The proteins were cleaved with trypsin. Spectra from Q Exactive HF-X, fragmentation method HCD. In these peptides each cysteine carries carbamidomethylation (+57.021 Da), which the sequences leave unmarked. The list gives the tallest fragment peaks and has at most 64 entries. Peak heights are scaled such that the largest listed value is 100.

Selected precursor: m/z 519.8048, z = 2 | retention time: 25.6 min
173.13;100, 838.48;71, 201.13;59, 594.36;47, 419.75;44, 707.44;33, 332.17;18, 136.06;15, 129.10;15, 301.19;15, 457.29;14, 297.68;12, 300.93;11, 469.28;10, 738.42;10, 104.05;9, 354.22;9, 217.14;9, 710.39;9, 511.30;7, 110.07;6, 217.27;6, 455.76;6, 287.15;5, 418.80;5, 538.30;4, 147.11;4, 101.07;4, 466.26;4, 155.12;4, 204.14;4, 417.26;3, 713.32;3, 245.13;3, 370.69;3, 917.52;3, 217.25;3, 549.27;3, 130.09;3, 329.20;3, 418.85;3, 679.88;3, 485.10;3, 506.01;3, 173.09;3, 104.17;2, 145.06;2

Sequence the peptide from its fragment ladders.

For the precursor at m/z 519.8048 in charge state 2+, the neutral mass is 1037.595 Da.

For the y series, read from the C-terminus and start from water plus a proton (19.018):
y1 147.11: +128.09 = K
y2 204.14: +57.03 = G
y3 301.19: +97.05 = P
y4 457.29: +156.10 = R
y5 594.36: +137.07 = H
y6 707.44: +113.08 = L/I
y7 838.48: +131.04 = M
Remaining mass between the last y ion and MH+: 200.12 = perhaps L/I + S, or T + V (order unknown)

b-ion ladder, read starting at the N-terminus, from a single proton (1.007):
b2 201.13: +200.12 = perhaps L/I + S, or T + V (order unknown)
b3 332.17: +131.04 = M
b 738.42: +406.25 = residues not identified by this step
MH+ less water exceeds the last b ion by 282.17, corresponding to residues not identified by this step

Combined: [200.12 Da]MLHRPGK. These steps give only the mass of each gap. L is written for L/I.

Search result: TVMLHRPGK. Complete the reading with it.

- TV: calculated 200.116, observed 200.12
The whole peptide comes to 1037.580 Da, against 1037.595 measured.

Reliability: near certain, 99%
Assigned peaks:
y1: 147.11
y2: 204.14
y3: 301.19
y4: 457.29
y5: 594.36
y5^2+: 297.68
y6: 707.44
y6^2+: 354.22
y7: 838.48
y7^2+: 419.75
y8^2+: 469.28
b2: 201.13
b3: 332.17
b6: 738.42
y1-H2O: 129.10
y1-NH3: 130.09
a2: 173.13
parent-NH3^2+: 511.30
int(ML-CO): 217.14
int(ML): 245.13
int(MLHR): 538.30
M immonium: 104.05
H immonium: 110.07